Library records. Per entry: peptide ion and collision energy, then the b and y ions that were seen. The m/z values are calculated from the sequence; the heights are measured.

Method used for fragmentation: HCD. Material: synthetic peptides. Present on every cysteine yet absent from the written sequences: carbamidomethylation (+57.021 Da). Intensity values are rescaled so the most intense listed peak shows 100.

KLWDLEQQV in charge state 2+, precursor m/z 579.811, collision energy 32
> 118.09 49.6 [y1]
> 242.19 18.9 [b2]
> 246.14 27.9 [y2]
> 393.21 10.1 [b6(2+)]
> 428.27 46.7 [b3]
> 457.24 6.5 [b7(2+)]
> 521.27 3.9 [b8(2+)]
> 543.29 50.6 [b4]
> 656.38 85.1 [b5]
> 785.42 100.0 [b6]
> 913.48 50.0 [b7]
> 1041.54 18.8 [b8]

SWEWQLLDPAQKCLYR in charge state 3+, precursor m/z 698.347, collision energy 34
> 175.12 11.4 [y1]
> 274.12 67.7 [b2]
> 338.18 3.8 [y2]
> 403.16 17.2 [b3]
> 434.23 3.2 [y6(2+)]
> 451.27 2.4 [y3]
> 469.75 5.8 [y7(2+)]
> 518.27 92.4 [y8(2+)]
> 575.79 12.3 [y9(2+)]
> 589.24 3.1 [b4]
> 611.30 16.1 [y4]
> 632.33 10.4 [y10(2+)]
> 688.87 15.8 [y11(2+)]
> 739.39 18.6 [y5]
> 752.90 8.9 [y12(2+)]
> 845.94 10.8 [y13(2+)]
> 867.45 15.9 [y6]
> 878.43 2.0 [b14(2+)]
> 910.46 10.9 [y14(2+)]
> 938.49 9.9 [y7]
> 1035.54 100.0 [y8]
> 1150.57 29.9 [y9]
> 1263.65 18.5 [y10]
> 1376.74 11.6 [y11]

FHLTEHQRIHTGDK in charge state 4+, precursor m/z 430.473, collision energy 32
> 147.11 32.9 [y1]
> 210.61 2.3 [y4(2+)]
> 224.12 3.1 [y6(3+)]
> 262.14 10.5 [y2]
> 279.14 2.2 [y5(2+)]
> 285.13 100.0 [b2]
> 319.16 21.9 [y3]
> 350.51 2.0 [b8(3+)]
> 364.53 13.6 [y9(3+)]
> 398.22 14.9 [b3]
> 407.54 1.3 [y10(3+)]
> 413.73 7.4 [y7(2+)]
> 420.21 35.6 [y4]
> 433.90 2.3 [b10(3+)]
> 441.23 17.5 [y11(3+)]
> 447.22 1.2 [b7(2+)]
> 467.58 2.3 [b11(3+)]
> 477.76 28.6 [y8(2+)]
> 478.92 22.6 [y12(3+)]
> 486.58 1.8 [b12(3+)]
> 499.27 6.2 [b4]
> 524.61 27.4 [y13(3+)]
> 525.27 22.1 [b8(2+)]
> 546.29 35.8 [y9(2+)]
> 557.27 9.4 [y5]
> 581.81 2.5 [b9(2+)]
> 610.81 23.1 [y10(2+)]
> 628.31 5.8 [b5]
> 650.34 1.7 [b10(2+)]
> 661.33 49.8 [y11(2+)]
> 670.35 4.3 [y6]
> 717.88 11.6 [y12(2+)]
> 954.51 3.5 [y8]
> 1091.57 1.1 [y9]

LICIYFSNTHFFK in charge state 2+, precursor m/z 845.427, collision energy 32
> 147.11 15.9 [y1]
> 227.18 41.4 [b2]
> 294.18 17.1 [y2]
> 387.21 86.7 [b3]
> 441.25 8.9 [y3]
> 578.31 24.8 [y4]
> 679.36 7.2 [y5]
> 793.40 8.6 [y6]
> 880.43 46.4 [y7]
> 1027.50 62.9 [y8]
> 1190.56 100.0 [y9]
> 1303.65 31.4 [y10]
> 1463.68 22.3 [y11]

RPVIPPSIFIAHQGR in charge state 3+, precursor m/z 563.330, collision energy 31
> 175.12 3.5 [y1]
> 232.14 7.4 [y2]
> 249.13 15.3 [y4(2+)]
> 282.19 14.6 [b5(2+)]
> 284.65 15.8 [y5(2+)]
> 330.71 4.1 [b6(2+)]
> 341.19 15.3 [y6(2+)]
> 353.23 3.8 [b3]
> 360.20 17.4 [y3]
> 374.23 5.7 [b7(2+)]
> 414.73 24.6 [y7(2+)]
> 430.77 7.3 [b8(2+)]
> 466.31 46.8 [b4]
> 471.27 5.5 [y8(2+)]
> 497.26 54.0 [y4]
> 504.31 16.6 [b9(2+)]
> 514.79 1.4 [y9(2+)]
> 560.85 3.9 [b10(2+)]
> 568.30 100.0 [y5]
> 596.37 2.4 [b11(2+)]
> 611.84 14.1 [y11(2+)]
> 664.90 1.2 [b12(2+)]
> 668.38 0.6 [y12(2+)]
> 681.38 54.5 [y6]
> 728.92 1.4 [b13(2+)]
> 747.45 49.5 [b7]
> 766.44 1.8 [y14(2+)]
> 828.45 48.7 [y7]
> 860.54 53.7 [b8]
> 941.53 5.8 [y8]
> 1007.60 27.1 [b9]
> 1028.56 6.9 [y9]
> 1120.69 3.2 [b10]
> 1125.62 4.4 [y10]
> 1191.72 5.2 [b11]
> 1222.67 2.0 [y11]

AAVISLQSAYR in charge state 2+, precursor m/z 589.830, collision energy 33
> 143.08 11.8 [b2]
> 175.12 5.1 [y1]
> 242.15 40.6 [b3]
> 338.18 3.1 [y2]
> 355.23 2.8 [b4]
> 369.20 0.6 [y6(2+)]
> 409.22 3.7 [y3]
> 412.72 0.4 [y7(2+)]
> 442.27 2.9 [b5]
> 469.26 1.9 [y8(2+)]
> 496.25 15.8 [y4]
> 624.31 22.5 [y5]
> 737.39 22.2 [y6]
> 824.43 100.0 [y7]
> 937.51 52.2 [y8]
> 1036.58 7.9 [y9]
> 1107.62 0.6 [y10]

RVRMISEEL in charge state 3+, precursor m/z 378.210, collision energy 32
> 132.10 100.0 [y1]
> 206.64 10.7 [b3(2+)]
> 272.16 11.4 [b4(2+)]
> 328.70 9.8 [b5(2+)]
> 372.22 49.9 [b6(2+)]
> 436.74 83.3 [b7(2+)]
> 501.26 27.6 [b8(2+)]

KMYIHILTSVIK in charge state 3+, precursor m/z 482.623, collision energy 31
> 147.11 100.0 [y1]
> 260.20 52.5 [y2]
> 337.18 36.1 [b5(2+)]
> 393.72 15.0 [b6(2+)]
> 450.26 6.6 [b7(2+)]
> 455.79 43.9 [y8(2+)]
> 536.29 29.5 [b4]
> 544.30 16.3 [b9(2+)]
> 547.34 48.3 [y5]
> 593.86 14.4 [y10(2+)]
> 659.38 25.5 [y11(2+)]
> 660.43 82.0 [y6]
> 673.35 55.9 [b5]
> 773.51 43.9 [y7]
> 786.43 11.0 [b6]
> 910.57 18.2 [y8]

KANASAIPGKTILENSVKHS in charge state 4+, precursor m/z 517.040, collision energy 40
> 106.05 25.1 [y1]
> 186.11 2.3 [y3(2+)]
> 200.14 4.4 [b2]
> 243.11 77.4 [y2]
> 279.16 4.0 [y5(2+)]
> 314.18 6.5 [b3]
> 336.18 6.1 [y6(2+)]
> 371.20 25.4 [y3]
> 385.22 18.1 [b4]
> 457.24 19.6 [y8(2+)]
> 470.27 8.8 [y4]
> 470.60 9.4 [y13(3+)]
> 472.25 14.4 [b5]
> 513.78 2.1 [y9(2+)]
> 520.30 5.5 [b11(2+)]
> 543.29 100.0 [b6]
> 557.30 14.6 [y5]
> 564.31 3.8 [y10(2+)]
> 576.84 2.0 [b12(2+)]
> 656.37 25.4 [b7]
> 656.86 9.9 [y12(2+)]
> 671.35 12.0 [y6]
> 705.39 25.0 [y13(2+)]
> 800.39 16.4 [y7]
> 913.47 15.9 [y8]
> 1026.56 7.6 [y9]
> 1039.59 2.6 [b11]
> 1127.61 8.9 [y10]

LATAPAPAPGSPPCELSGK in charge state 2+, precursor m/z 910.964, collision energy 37
> 147.11 3.2 [y1]
> 185.13 23.0 [b2]
> 204.13 6.7 [y2]
> 286.18 24.4 [b3]
> 291.17 9.8 [y3]
> 357.21 4.7 [b4]
> 404.25 5.7 [y4]
> 454.27 3.2 [b5]
> 487.73 1.1 [y9(2+)]
> 525.30 1.4 [b6]
> 533.29 4.0 [y5]
> 564.77 22.3 [y11(2+)]
> 600.29 2.5 [y12(2+)]
> 648.82 1.6 [y13(2+)]
> 693.32 4.6 [y6]
> 790.38 20.3 [y7]
> 887.43 100.0 [y8]
> 974.46 9.4 [y9]
> 1031.48 10.0 [y10]
> 1128.54 54.2 [y11]
> 1199.57 5.1 [y12]
> 1296.63 14.5 [y13]
> 1367.66 1.9 [y14]
> 1464.72 4.7 [y15]